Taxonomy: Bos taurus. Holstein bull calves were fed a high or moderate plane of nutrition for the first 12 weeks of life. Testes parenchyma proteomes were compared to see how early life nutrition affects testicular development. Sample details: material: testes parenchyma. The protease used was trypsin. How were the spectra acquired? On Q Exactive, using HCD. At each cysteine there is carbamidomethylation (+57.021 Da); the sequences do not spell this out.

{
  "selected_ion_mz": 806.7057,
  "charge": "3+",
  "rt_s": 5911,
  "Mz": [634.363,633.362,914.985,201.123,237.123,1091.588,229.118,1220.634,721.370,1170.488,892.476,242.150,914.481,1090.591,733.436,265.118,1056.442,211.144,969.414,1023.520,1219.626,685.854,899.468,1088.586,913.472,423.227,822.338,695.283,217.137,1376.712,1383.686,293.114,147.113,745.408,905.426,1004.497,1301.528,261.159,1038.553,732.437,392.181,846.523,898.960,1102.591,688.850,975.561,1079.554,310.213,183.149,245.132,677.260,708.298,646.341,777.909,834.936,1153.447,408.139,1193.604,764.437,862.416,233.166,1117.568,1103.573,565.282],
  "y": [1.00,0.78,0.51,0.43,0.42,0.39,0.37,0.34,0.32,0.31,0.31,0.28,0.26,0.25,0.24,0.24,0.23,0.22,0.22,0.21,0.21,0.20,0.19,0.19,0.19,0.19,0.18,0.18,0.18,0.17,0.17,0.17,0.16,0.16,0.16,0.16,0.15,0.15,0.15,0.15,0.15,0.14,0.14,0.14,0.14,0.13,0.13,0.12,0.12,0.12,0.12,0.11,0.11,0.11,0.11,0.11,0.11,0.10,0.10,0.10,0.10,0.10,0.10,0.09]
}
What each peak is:
147.11,y1 +K
708.30,y6
822.34,y7 +N
969.41,y8 +F
1056.44,y9 +S
1170.49,y10 +N
1301.53,y11 +M
862.42,y15^2
265.12,b2 +TY
695.28,b6
905.43,b8 +PL
1004.50,b9 +V
1117.57,b10 +L
1153.45,y10-NH3
237.12,a2
310.21,internal VPL
Proposed peptide: TYDTDVPLVLMNSFNTDEDTK
Estimated confidence: high
Modifications: none
Formula: C104H160N24O40S
Precursor mass error: +0.3 ppm
Bonds covered: 11 of 20
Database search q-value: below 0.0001
From protein: UTP--glucose-1-phosphate uridylyltransferase (UGP2, Q07130)
Protein positions: 152-172
Protein's organism: Bos taurus
Neutral mass: 2417.095 Da
Order not fixed by the main ion series: T1-Y2, D3-V6, P7-L8, T16-T20